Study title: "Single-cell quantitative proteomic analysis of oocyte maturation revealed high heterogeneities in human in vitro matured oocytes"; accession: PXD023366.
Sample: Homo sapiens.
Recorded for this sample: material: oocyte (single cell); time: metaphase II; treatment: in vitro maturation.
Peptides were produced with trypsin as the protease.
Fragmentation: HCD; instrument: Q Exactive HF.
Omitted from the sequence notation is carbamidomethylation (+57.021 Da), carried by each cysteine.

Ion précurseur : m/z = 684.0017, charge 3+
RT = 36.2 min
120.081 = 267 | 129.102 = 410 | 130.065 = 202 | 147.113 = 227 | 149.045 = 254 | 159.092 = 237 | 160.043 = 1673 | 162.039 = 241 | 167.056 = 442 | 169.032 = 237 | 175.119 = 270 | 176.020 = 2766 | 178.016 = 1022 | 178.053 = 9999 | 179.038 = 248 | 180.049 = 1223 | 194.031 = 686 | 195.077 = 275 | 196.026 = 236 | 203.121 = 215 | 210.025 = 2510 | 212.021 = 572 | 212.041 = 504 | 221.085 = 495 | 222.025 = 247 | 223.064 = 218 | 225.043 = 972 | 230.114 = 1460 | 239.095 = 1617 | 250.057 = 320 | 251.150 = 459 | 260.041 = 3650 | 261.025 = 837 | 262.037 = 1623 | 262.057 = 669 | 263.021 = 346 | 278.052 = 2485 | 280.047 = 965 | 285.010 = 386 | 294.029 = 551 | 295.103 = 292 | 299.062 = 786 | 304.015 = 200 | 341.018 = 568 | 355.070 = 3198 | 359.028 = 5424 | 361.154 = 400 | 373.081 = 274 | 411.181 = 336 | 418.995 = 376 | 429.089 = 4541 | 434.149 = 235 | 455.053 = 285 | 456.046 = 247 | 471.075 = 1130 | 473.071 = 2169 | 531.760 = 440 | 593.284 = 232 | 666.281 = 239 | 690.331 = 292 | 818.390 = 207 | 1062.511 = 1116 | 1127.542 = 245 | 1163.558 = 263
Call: TQMVALDGATPFQSHYQR [90%]
Elemental formula: C89H136N26O28S | Monoisotopic mass: 2048.9738 Da | Error: +4.6 ppm | Explained intensity: 7% | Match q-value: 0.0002 | Protein: Zona pellucida sperm-binding protein 1 (ZP1, P60852) | Residues: 487-504 | Organism: Homo sapiens | Measured neutral mass: 2048.983 Da
Identified fragments:
120.081,imm(F)
175.119,y1
230.114,b2
361.154,b3
531.760,y8^2
690.331,y5
818.390,y6
1062.511,y8
1163.558,y9